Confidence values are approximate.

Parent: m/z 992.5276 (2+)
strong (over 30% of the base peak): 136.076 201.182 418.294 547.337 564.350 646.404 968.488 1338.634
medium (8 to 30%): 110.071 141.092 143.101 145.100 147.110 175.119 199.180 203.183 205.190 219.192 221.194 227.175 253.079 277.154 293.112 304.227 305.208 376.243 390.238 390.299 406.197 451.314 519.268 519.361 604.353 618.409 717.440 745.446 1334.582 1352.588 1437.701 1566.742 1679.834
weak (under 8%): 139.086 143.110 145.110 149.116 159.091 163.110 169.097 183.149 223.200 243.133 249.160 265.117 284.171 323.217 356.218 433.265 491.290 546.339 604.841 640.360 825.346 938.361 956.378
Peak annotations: 175.119 y1 +R, 564.350 y4 +YLI, 968.488 y8, 1338.634 y12, 1437.701 y13 +V, 1566.742 y14 +E, 418.294 b1 +[+304.2054]-L, 547.337 b2 +E, 646.404 b3 +V, 546.339 y4-H2O, 390.299 a1, 618.409 a3, 169.097 internal PA, 199.180 internal LI-CO, 227.175 internal LI, 249.160 internal YL-CO, 277.154 internal YL, 390.238 internal YLI, 136.076 Y immonium
Ranked matches:
1. [+304.2054]-LEVPASDGMTDYLIR (confidence 0.90)
Calculated mass: 1983.0290 Da
Error: +5.9 ppm
Intensity explained: 51%
Cleavages seen: 6 of 14
Protein's organism: Penaeus vannamei
Precursor neutral mass: 1983.041 Da
Order not shown by the fragments: P4-D7, G8-D11, Y12-I14

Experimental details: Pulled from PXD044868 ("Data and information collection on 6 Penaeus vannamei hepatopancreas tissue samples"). The sample was prepared from Penaeus vannamei. Sample conditions: material: hepatopancreas; treatment: white spot syndrome virus infection; time: 12 h post infection. Cleavage enzyme: trypsin. Instrument = Q Exactive HF.